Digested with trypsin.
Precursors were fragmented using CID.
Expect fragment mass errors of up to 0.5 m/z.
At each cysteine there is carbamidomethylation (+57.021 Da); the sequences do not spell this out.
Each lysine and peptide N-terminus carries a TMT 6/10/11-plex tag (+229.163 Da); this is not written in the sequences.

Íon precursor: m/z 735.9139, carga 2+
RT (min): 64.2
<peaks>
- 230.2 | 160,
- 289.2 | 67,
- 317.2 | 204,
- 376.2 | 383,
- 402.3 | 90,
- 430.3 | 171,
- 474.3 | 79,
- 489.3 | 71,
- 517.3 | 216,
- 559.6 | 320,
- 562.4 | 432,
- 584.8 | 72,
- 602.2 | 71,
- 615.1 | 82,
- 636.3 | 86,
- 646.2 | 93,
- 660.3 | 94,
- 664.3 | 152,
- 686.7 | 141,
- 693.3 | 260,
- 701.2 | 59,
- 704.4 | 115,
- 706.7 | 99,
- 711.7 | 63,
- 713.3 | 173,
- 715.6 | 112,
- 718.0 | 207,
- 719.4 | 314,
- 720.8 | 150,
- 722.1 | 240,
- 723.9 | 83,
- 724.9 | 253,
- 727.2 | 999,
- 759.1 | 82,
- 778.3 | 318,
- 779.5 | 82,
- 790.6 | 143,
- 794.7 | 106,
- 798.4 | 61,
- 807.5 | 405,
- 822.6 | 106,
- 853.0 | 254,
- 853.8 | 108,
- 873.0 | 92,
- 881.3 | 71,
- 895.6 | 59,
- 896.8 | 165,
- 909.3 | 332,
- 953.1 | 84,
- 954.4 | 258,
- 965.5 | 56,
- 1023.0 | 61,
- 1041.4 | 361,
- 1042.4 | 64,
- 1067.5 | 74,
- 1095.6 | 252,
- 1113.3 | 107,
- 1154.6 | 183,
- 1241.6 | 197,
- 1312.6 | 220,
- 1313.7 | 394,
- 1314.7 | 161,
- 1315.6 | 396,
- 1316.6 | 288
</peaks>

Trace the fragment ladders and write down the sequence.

The precursor sits at m/z 735.9139 with charge 2+, so the neutral mass is 1469.813 Da.

y series, read from the C-terminus, beginning at water plus a proton (19.018):
y1 376.2: +357.2 = K(+229.16)
y2 562.4: +186.2 = W
y3 693.3: +130.9 = M
y4 807.5: +114.2 = N
y5 954.4: +146.9 = F
y6 1041.4: +87.0 = S
y7 1154.6: +113.2 = L/I
Step from the final y ion to the whole peptide (MH+): 316.2 = S with the terminal +229.16

b series, read from the N-terminus, beginning at a proton (1.007):
b1 317.2: +316.2 = S with the terminal +229.16
b2 430.3: +113.1 = L/I
b3 517.3: +87.0 = S
b4 664.3: +147.0 = F
b5 778.3: +114.0 = N
b6 909.3: +131.0 = M
b7 1095.6: +186.3 = W
How far from the last b ion to MH+ minus water? 357.2 = K(+229.16)

Record: peptide SLSFNMWK, matched; mass 1469.811 Da, calculated. These steps cannot tell L from I.

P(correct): 99%
Labelled peaks: y1 376.2 | y2 562.4 | y3 693.3 | y4 807.5 | y5 954.4 | y6 1041.4 | y7 1154.6 | b1 317.2 | b2 430.3 | b3 517.3 | b4 664.3 | b5 778.3 | b6 909.3 | b7 1095.6 | b4-H2O 646.2 | a1 289.2 | a2 402.3 | a3 489.3 | a6 881.3 | a7 1067.5 | precursor-H2O++ 727.2 | b5 isotope 779.5 | y6 isotope 1042.4